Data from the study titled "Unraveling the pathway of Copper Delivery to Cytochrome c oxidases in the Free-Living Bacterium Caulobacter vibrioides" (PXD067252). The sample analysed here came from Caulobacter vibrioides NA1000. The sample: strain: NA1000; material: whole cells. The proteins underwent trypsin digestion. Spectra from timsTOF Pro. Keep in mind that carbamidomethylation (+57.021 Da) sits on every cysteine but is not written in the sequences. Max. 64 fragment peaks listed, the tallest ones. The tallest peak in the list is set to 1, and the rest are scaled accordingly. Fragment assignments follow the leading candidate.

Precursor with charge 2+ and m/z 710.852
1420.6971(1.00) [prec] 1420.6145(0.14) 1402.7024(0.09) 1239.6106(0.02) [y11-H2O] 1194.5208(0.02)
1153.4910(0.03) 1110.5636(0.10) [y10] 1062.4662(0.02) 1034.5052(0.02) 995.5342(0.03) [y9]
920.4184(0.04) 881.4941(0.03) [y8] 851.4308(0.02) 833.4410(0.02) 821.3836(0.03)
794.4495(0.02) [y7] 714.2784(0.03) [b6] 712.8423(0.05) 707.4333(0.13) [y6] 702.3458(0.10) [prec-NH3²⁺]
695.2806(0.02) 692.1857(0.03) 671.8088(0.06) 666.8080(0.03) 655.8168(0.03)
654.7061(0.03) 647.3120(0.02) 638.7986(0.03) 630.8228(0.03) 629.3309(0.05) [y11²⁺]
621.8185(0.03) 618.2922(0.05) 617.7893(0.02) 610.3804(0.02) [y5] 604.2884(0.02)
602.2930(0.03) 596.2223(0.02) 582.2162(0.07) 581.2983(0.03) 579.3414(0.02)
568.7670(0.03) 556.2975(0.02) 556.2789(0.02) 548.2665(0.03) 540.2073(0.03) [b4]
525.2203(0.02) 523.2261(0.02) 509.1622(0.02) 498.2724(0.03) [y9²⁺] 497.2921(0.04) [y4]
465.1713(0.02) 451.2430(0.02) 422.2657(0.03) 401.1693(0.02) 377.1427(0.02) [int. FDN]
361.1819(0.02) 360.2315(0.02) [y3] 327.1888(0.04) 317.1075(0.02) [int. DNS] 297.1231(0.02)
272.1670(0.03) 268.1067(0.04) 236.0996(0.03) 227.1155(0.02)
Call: YFDNSSPIHGRK
ID confidence: 99%
Close rivals: none close
Modified residues: none | Molecular formula: C63H93N19O19 | Theoretical neutral mass: 1419.6895 Da | Matched intensity: 53% | Source protein: Aldehyde dehydrogenase (CCNA_03695, A0A0H3CCV8) | Location: 35-46 | Protein's organism: Caulobacter vibrioides | Neutral mass: 1419.689 Da | Stretches of unproven order: G10-K12